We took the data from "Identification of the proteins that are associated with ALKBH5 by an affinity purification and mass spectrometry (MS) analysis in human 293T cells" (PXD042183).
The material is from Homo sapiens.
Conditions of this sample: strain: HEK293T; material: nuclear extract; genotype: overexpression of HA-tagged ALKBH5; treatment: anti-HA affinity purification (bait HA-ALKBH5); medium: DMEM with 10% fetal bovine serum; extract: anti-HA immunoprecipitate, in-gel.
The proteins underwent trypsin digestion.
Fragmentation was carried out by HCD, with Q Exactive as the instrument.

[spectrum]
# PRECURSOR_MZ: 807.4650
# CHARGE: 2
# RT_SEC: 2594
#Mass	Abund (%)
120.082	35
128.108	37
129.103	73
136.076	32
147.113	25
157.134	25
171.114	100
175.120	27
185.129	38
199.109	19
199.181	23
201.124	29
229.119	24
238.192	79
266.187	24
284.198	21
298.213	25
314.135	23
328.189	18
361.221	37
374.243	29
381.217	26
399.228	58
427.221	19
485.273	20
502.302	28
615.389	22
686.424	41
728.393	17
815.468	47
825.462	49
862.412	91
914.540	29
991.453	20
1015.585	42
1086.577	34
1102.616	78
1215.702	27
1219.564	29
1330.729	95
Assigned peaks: 1330.729: y12, 1102.616: y10, 129.103: y1-H2O, 399.228: b3, 815.468: y7, 1015.585: y9, 686.424: y6, 185.129: internal-AL, 128.108: a1, 201.124: internal-LS, 914.540: y8, 374.243: y3, 502.302: y4, 1215.702: y11, 381.217: b3-H2O, 147.113: y1, 157.134: internal-AL-CO, 229.119: internal-DL, 266.187: b2-H2O, 615.389: y5, 284.198: b2, 485.273: y4-NH3
Match: [Acetyl]-IKDLSTVEALQNLK
Confidence in the match: 75%
Next best: IK[Acetyl]DLSTVEALQNLK (confidence 15%)
The peaks do not settle the modification site.
Protein match: Acidic leucine-rich nuclear phosphoprotein 32 family member E (ANP32E, Q9BTT0) | Position in protein: 100-113